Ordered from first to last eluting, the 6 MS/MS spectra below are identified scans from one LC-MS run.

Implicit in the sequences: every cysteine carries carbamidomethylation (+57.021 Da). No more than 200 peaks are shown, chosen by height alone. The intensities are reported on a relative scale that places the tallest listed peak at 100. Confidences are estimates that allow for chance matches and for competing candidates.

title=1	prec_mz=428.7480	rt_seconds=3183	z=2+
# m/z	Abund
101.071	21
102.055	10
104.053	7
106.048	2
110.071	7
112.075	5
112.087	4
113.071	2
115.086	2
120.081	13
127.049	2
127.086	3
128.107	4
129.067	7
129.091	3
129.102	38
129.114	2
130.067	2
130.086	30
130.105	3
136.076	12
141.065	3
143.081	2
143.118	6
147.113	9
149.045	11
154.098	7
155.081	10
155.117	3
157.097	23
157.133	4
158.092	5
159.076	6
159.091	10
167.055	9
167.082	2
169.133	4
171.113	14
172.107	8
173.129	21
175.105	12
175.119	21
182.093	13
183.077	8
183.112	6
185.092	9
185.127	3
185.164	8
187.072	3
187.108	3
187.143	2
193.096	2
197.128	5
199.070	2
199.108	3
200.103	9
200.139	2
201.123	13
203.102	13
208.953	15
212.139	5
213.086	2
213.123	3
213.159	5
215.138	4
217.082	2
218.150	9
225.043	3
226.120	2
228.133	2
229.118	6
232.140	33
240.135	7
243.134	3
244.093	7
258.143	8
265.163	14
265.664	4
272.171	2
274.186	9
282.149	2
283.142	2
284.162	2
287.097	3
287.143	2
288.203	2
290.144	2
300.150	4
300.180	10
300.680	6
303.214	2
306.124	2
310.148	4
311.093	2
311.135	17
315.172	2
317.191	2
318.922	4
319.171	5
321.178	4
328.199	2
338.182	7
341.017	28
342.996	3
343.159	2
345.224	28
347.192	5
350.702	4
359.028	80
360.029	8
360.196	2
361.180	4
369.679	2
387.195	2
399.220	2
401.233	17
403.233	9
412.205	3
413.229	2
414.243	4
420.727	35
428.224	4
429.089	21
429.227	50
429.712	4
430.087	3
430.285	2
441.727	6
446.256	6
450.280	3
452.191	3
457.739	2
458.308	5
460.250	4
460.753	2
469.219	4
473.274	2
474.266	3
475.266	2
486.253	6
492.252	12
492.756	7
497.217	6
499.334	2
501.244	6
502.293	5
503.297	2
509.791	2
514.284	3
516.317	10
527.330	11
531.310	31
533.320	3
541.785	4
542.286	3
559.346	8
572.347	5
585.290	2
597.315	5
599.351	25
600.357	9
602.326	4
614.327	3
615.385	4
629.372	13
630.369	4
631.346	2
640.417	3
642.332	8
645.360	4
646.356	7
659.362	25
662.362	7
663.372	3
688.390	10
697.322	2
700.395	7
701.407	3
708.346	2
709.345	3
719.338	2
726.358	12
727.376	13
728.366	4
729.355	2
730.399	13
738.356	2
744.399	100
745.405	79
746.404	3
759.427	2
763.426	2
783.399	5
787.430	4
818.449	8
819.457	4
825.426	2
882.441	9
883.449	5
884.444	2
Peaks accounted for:
  175.119 y1
  290.144 y2
  403.233 y3
  502.293 y4
  599.351 y5
  300.180 y5(2+)
  700.395 y6
  350.702 y6(2+)
  157.097 b2
  258.143 b3
  158.092 y1-17
  240.135 b3-18
  129.102 a2
  112.087 imm R-17
  129.114 imm R
  300.680 y5(2+) isotope
  503.297 y4 isotope
  600.357 y5 isotope
Assignment: GVTPVIDR
How sure: 0.90
Mods: none
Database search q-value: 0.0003
Neutral mass: 855.481 Da
Order taken from the database: G1-V2

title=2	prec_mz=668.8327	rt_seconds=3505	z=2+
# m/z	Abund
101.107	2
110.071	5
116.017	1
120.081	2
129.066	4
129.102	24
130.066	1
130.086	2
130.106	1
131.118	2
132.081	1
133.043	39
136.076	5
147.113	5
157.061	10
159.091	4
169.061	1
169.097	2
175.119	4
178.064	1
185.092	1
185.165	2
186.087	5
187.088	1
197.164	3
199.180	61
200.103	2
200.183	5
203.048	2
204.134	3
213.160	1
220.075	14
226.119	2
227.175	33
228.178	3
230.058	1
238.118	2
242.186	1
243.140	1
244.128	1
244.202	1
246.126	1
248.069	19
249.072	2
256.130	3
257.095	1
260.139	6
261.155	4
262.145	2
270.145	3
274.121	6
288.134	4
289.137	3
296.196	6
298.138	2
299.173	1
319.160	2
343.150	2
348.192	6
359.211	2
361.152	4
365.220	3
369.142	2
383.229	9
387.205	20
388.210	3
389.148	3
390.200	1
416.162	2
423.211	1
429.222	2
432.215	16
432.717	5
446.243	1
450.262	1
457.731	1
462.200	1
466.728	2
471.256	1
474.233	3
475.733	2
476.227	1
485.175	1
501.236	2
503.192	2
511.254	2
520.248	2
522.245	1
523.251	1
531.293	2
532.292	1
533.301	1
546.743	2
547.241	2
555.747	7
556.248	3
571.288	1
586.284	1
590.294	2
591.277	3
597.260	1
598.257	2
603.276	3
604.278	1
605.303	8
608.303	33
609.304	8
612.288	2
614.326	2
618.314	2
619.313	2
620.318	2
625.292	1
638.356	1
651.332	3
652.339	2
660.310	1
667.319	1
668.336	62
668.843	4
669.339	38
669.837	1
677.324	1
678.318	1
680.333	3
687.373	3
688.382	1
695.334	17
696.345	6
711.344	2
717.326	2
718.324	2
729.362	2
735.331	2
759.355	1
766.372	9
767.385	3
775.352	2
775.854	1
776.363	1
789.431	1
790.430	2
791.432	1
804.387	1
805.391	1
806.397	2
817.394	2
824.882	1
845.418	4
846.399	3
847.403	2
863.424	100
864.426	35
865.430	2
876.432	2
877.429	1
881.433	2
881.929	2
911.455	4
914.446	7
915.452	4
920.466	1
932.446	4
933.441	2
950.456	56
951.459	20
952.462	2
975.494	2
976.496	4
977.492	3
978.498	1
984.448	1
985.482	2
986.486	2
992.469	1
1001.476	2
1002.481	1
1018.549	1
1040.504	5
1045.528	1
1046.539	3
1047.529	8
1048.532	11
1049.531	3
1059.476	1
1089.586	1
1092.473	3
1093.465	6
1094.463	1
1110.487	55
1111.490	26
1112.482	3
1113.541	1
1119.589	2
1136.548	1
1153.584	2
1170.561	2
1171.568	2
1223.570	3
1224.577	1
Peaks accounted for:
  147.113 y1
  261.155 y2
  511.254 y4
  608.303 y5
  695.334 y6
  766.372 y7
  863.424 y8
  432.215 y8(2+)
  950.456 y9
  475.733 y9(2+)
  1110.487 y10
  555.747 y10(2+)
  1223.570 y11
  612.288 y11(2+)
  227.175 b2
  387.205 b3
  474.233 b4
  571.288 b5
  729.362 b7
  129.102 y1-18
  130.086 y1-17
  244.128 y2-17
  590.294 y5-18
  591.277 y5-17
  677.324 y6-18
  845.418 y8-18
  846.399 y8-17
  423.211 y8-18(2+)
  932.446 y9-18
  466.728 y9-18(2+)
  1092.473 y10-18
  1093.465 y10-17
  546.743 y10-18(2+)
  711.344 b7-18
  199.180 a2
  359.211 a3
  446.243 a4
  169.097 internal PA
  185.092 internal SP
  220.075 internal CS-28
  230.058 internal CS-18
  238.118 internal SPA-18
  246.126 internal LC-28
  248.069 internal CS
  256.130 internal SPA
  274.121 internal LC
  361.152 internal LCS
  416.162 internal CSPA
  462.200 internal PYSN
  603.276 internal PASPYS
  101.107 imm K
  133.043 imm C(cam)
  136.076 imm Y
  130.106 y1-18 isotope
  200.183 a2 isotope
  228.178 b2 isotope
  249.072 internal CS isotope
  388.210 b3 isotope
  432.717 y8(2+) isotope
  547.241 y10-18(2+) isotope
  556.248 y10(2+) isotope
  604.278 internal PASPYS isotope
  609.304 y5 isotope
  847.403 y8-17 isotope
  864.426 y8 isotope
  865.430 y8 2nd isotope
  951.459 y9 isotope
  952.462 y9 2nd isotope
  1094.463 y10-17 isotope
  1111.490 y10 isotope
  1224.577 y11 isotope
Assignment: LLCSPASPYSNK
How sure: 0.99
Mods: only the fixed ones
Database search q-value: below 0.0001
Neutral mass: 1335.651 Da
Order taken from the database: Y9-S10

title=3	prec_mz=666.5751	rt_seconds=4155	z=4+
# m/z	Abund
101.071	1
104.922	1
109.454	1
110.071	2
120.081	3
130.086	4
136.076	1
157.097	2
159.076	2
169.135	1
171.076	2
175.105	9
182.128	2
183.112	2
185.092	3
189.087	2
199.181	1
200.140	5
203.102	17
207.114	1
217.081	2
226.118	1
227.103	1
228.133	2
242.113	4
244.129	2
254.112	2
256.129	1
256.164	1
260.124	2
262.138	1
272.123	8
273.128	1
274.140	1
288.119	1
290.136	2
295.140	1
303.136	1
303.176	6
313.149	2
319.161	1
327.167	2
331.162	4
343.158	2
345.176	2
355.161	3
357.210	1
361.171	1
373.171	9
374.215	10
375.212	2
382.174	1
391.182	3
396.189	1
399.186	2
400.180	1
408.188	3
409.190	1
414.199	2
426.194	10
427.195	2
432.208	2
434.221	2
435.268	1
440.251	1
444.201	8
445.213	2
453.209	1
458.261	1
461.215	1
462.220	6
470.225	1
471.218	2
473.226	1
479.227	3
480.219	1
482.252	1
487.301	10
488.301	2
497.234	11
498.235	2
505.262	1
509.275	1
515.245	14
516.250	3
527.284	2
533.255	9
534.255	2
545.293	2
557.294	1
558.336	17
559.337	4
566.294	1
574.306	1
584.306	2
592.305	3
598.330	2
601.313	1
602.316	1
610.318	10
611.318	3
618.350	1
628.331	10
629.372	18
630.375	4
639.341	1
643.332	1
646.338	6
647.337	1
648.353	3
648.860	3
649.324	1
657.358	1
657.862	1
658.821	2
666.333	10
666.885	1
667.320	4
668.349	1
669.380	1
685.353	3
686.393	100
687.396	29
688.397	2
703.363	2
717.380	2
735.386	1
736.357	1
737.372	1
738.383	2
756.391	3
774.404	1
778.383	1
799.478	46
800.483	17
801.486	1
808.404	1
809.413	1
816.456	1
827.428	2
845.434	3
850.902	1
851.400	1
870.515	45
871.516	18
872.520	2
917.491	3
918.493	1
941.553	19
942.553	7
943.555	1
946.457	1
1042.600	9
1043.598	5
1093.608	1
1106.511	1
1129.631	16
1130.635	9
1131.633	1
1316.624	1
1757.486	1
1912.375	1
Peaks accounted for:
  435.268 y3
  598.330 y4
  735.386 y5
  313.149 y7(3+)
  533.255 y8(2+)
  1316.624 y11
  658.821 y11(2+)
  850.902 y15(2+)
  228.133 b2
  445.213 b4-17
  808.404 b7-18
  946.457 b8-17
  473.226 b8-18(2+)
  1106.511 b20-17(2+)
  101.071 a1
  200.140 a2
  110.071 imm H
  120.081 imm F
  136.076 imm Y
  851.400 y15(2+) isotope
Assignment: QVFSVQHHPEASPGPQDSHYLFR
How sure: 0.90
Mods: none
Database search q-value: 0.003
Neutral mass: 2662.271 Da
Order taken from the database: Q1-V2, F3-H8, P9-S12, P13-P15, D17-S18, L21-R23
Looks chimeric with: TTSTAALGAALAQR/2 at m/z 666.37, with b2 203.102, y2 303.176, y3 374.215, b4 391.182, b5 462.220, y5 558.336, y6 629.372, b7 646.338, y7 686.393, y8 799.478, b10 845.434, y9 870.515, y11 1042.600, y12 1129.631

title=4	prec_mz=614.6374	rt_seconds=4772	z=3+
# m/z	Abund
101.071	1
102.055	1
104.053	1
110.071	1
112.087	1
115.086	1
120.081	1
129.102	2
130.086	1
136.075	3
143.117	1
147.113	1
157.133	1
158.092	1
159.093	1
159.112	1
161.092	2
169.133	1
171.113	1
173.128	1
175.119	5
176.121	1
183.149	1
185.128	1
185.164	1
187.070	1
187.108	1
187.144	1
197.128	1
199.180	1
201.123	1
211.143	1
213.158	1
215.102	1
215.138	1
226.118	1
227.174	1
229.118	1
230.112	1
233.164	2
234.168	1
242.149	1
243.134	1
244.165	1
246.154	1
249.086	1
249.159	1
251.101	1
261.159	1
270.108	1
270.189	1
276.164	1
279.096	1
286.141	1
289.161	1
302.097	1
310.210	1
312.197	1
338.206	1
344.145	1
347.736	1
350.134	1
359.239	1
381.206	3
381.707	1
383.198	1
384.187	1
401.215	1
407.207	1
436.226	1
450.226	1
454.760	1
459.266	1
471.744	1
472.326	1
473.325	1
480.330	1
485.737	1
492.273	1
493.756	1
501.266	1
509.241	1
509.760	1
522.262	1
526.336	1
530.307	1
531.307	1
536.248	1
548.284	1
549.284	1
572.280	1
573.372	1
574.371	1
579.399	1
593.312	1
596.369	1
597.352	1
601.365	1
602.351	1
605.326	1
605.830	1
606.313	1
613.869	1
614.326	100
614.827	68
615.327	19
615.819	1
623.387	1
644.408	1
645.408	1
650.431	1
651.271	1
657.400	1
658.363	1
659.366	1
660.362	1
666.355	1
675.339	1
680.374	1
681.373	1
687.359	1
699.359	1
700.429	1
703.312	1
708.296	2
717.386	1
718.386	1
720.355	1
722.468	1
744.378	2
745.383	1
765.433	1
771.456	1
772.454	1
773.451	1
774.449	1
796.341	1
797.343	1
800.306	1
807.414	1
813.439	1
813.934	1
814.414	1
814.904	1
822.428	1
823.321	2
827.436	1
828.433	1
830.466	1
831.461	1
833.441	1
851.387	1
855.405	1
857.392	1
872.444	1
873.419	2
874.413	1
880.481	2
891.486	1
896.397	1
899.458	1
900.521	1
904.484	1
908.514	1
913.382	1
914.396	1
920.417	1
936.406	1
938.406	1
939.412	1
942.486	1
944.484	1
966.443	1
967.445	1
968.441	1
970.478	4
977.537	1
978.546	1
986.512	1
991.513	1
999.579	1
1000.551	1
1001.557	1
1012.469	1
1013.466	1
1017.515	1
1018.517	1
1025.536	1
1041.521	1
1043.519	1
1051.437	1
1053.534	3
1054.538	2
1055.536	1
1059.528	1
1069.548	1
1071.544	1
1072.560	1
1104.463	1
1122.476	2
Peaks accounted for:
  175.119 y1
  246.154 y2
  359.239 y3
  472.326 y4
  573.372 y5
  644.408 y6
  773.451 y7
  904.484 y8
  991.513 y9
  699.359 y12(2+)
  814.414 y14(2+)
  215.102 b2
  851.387 b7
  938.406 b8
  158.092 y1-17
  1051.437 b9-18
  187.108 a2
  102.055 imm E
  104.053 imm M
  112.087 imm R-17
  136.075 imm Y
  176.121 y1 isotope
  574.371 y5 isotope
  645.408 y6 isotope
  774.449 y7 isotope
  939.412 b8 isotope
Assignment: VDTEKDYSMEATILAR
How sure: 0.99
Mods: none
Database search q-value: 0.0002
Neutral mass: 1840.890 Da
Order taken from the database: V1-D2, T3-E4, K5-Y7
Looks chimeric with: IKVANPVADLDGDEMTR/3 at m/z 615.31, with y2 276.164, y3 407.207, b5 526.336, y4 536.248, b6 623.387, y5 651.271, y6 708.296, y7 823.321, b9 908.514, y8 936.406, y10 1122.476

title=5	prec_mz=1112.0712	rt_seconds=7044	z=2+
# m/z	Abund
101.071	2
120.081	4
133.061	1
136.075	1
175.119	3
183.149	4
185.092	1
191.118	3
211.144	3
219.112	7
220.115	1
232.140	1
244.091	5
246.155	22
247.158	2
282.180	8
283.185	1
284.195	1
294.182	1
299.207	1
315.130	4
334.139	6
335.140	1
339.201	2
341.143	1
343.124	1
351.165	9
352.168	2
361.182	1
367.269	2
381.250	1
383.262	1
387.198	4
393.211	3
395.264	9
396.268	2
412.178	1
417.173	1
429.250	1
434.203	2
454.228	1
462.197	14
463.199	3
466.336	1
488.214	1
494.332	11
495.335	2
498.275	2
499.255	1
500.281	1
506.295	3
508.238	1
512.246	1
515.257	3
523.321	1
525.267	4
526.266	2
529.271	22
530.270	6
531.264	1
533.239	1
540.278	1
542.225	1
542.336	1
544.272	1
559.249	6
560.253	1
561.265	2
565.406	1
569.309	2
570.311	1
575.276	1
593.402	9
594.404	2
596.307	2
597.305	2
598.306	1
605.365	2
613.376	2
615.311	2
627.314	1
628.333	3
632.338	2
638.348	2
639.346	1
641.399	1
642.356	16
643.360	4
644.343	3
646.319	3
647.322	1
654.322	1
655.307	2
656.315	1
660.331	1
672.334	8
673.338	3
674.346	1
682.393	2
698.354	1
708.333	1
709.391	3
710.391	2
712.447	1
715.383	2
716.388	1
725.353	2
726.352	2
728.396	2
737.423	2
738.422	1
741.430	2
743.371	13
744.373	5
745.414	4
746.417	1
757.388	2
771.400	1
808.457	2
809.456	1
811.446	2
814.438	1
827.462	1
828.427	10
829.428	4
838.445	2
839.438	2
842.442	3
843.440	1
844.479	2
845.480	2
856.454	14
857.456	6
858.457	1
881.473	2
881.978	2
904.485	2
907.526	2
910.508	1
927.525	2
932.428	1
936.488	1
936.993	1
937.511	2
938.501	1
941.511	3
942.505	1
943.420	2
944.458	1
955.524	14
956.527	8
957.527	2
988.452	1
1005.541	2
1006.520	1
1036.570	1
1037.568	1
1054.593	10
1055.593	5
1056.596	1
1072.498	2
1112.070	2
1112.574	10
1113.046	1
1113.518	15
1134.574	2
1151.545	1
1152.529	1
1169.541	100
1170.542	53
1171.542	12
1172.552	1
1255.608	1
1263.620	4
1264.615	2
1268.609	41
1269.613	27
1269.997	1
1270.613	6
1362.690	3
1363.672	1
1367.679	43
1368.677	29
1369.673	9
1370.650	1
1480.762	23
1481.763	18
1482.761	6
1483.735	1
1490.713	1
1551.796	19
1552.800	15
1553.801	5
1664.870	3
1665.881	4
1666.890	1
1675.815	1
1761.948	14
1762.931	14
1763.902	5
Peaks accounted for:
  175.119 y1
  246.155 y2
  361.182 y3
  529.271 y5
  642.356 y6
  757.388 y7
  828.427 y8
  1072.498 y10
  1169.541 y11
  1268.609 y12
  1367.679 y13
  1480.762 y14
  1551.796 y15
  1664.870 y16
  1761.948 y17
  881.473 y17(2+)
  219.112 b2
  334.139 b3
  462.197 b4
  559.249 b5
  672.334 b6
  743.371 b7
  856.454 b8
  955.524 b9
  1054.593 b10
  512.246 y5-17
  936.488 y18-18(2+)
  542.225 b5-17
  654.322 b6-18
  655.307 b6-17
  838.445 b8-18
  937.511 b9-18
  938.501 b9-17
  1037.568 b10-17
  191.118 a2
  434.203 a4
  644.343 a6
  927.525 a9
  1112.070 precursor(2+)
  183.149 internal PI-28
  211.144 internal PI
  244.091 internal DQ
  282.180 internal PIA
  284.195 internal AIV
  315.130 internal ADQ
  339.201 internal QPI
  341.143 internal DQP
  383.262 internal AIVV
  395.264 internal PIAI
  454.228 internal DQPI
  494.332 internal PIAIV
  593.402 internal PIAIVV
  101.071 imm Q
  120.081 imm F
  220.115 b2 isotope
  247.158 y2 isotope
  283.185 internal PIA isotope
  335.140 b3 isotope
  396.268 internal PIAI isotope
  463.199 b4 isotope
  495.335 internal PIAIV isotope
  560.253 b5 isotope
  594.404 internal PIAIVV isotope
  643.360 y6 isotope
  656.315 b6-17 isotope
  673.338 b6 isotope
  674.346 b6 2nd isotope
  744.373 b7 isotope
  829.428 y8 isotope
  857.456 b8 isotope
  858.457 b8 2nd isotope
  881.978 y17(2+) isotope
  936.993 y18-18(2+) isotope
  956.527 b9 isotope
  957.527 b9 2nd isotope
  1055.593 b10 isotope
  1056.596 b10 2nd isotope
  1170.542 y11 isotope
  1171.542 y11 2nd isotope
  1172.552 y11 3rd isotope
  1269.613 y12 isotope
  1270.613 y12 2nd isotope
  1368.677 y13 isotope
  1369.673 y13 2nd isotope
  1481.763 y14 isotope
  1482.761 y14 2nd isotope
  1552.800 y15 isotope
  1553.801 y15 2nd isotope
  1665.881 y16 isotope
  1666.890 y16 2nd isotope
Assignment: FADQPIAIVVPEDADIPADAR
How sure: 0.99
Mods: none
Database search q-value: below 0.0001
Neutral mass: 2222.128 Da
Order taken from the database: F1-A2, E12-D13, P17-A18

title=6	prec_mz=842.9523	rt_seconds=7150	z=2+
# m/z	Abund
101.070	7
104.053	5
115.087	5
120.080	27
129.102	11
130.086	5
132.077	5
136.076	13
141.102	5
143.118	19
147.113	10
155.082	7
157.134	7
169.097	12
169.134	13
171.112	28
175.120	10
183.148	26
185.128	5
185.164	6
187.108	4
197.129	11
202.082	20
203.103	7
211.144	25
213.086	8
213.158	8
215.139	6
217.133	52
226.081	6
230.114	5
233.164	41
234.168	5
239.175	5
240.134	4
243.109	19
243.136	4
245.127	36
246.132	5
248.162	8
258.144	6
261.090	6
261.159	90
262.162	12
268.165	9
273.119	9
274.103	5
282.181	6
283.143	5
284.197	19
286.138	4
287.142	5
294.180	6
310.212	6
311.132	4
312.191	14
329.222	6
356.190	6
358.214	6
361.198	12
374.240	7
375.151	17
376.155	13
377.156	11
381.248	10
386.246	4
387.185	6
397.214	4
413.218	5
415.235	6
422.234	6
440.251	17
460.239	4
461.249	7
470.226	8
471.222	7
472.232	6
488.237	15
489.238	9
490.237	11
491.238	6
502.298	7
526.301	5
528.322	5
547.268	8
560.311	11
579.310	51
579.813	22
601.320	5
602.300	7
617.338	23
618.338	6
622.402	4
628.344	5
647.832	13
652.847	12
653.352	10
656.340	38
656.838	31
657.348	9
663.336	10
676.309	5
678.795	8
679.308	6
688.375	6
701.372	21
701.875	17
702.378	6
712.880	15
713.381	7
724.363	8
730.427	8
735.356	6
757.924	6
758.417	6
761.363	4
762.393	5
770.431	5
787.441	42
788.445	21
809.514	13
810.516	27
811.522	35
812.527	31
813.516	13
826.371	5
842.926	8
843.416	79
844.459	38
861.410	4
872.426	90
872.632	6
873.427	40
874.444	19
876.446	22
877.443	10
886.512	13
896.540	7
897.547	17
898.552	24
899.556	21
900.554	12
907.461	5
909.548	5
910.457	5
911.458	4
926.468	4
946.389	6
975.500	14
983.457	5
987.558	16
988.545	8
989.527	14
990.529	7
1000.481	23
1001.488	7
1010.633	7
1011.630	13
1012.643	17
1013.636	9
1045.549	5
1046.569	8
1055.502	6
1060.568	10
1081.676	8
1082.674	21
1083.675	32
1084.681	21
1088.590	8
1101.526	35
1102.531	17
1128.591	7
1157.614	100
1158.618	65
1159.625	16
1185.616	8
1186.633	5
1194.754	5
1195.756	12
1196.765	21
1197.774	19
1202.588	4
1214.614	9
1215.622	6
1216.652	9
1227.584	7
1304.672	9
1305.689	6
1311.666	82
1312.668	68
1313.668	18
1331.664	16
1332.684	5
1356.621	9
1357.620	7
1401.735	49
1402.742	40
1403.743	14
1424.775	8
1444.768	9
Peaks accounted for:
  175.120 y1
  361.198 y2
  490.237 y3
  547.268 y4
  676.309 y5
  872.426 y7
  1000.481 y8
  1101.526 y9
  1214.614 y10
  1311.666 y11
  656.340 y11(2+)
  1424.775 y12
  712.880 y12(2+)
  261.159 b2
  374.240 b3
  472.232 y3-18
  983.457 y8-17
  647.832 y11-17(2+)
  233.164 a2
  286.138 internal VEG
  294.180 internal PLT-18
  312.191 internal PLT
  440.251 internal PLTQ
  101.070 imm Q
  120.080 imm F
  234.168 a2 isotope
  262.162 b2 isotope
  491.238 y3 isotope
  656.838 y11(2+) isotope
  713.381 y12(2+) isotope
  873.427 y7 isotope
  1001.488 y8 isotope
  1102.531 y9 isotope
  1215.622 y10 isotope
  1312.668 y11 isotope
  1313.668 y11 2nd isotope
Assignment: FLLPLTQPVEGEWR
How sure: 0.99
Mods: none
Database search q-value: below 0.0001
Neutral mass: 1683.890 Da
Order taken from the database: F1-L2, P8-V9
Looks chimeric with: GLLPFPAINVNDSVTK/2 at m/z 842.97, with y1 147.113, b2 171.112, y2 248.162, b3 284.197, b4 381.248, y7 762.393, y8 876.446, y9 989.527, y10 1060.568, y11 1157.614, y13 1401.735

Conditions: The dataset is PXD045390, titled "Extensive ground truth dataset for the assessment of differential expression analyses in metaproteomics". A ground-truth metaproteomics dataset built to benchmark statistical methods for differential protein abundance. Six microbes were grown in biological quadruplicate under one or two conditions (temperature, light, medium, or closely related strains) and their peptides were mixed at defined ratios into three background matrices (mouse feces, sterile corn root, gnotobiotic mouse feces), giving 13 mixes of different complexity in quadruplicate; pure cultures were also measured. Protein digestion was performed with trypsin. MS2 spectra: HCD, acquired on Orbitrap Exploris 480.